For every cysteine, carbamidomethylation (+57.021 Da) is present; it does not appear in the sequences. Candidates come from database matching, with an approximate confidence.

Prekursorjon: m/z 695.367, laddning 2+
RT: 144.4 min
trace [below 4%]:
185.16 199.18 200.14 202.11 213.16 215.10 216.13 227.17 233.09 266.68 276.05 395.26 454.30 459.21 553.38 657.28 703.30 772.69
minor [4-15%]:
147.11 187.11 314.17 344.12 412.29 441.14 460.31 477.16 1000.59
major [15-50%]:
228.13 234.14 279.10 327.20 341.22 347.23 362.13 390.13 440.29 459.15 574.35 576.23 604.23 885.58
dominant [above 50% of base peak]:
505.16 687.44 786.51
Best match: [-17.0265]-QDYDVVLNILSK
Assignment confidence: 99%
Other possibilities: none
Chemical formula: C63H100N14O21 | Calculated mass: 1388.7187 Da | Intensity explained: 89% | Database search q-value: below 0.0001 | Stretches of unproven order: Q1-Y3
Matched peaks: 147.11 = y1 | 185.16 = VL-CO internal | 187.11 = DV-CO internal | 199.18 = IL-CO internal | 200.14 = LN-CO internal | 213.16 = VL internal | 215.10 = DV internal | 216.13 = y2-H2O | 227.17 = IL internal | 228.13 = LN internal | 234.14 = y2 | 279.10 = DY internal | 314.17 = DVV internal | 327.20 = VLN internal | 341.22 = LNI internal | 347.23 = y3 | 362.13 = a3 | 390.13 = b3 | 440.29 = VLNI internal | 454.30 = LNIL internal | 460.31 = y4 | 477.16 = a4 | 505.16 = b4 | 574.35 = y5 | 576.23 = a5 | 604.23 = b5 | 687.44 = y6 | 786.51 = y7 | 885.58 = y8 | 1000.59 = y9

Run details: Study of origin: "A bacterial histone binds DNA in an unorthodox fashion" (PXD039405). The protease used was trypsin. Acquired with HCD fragmentation.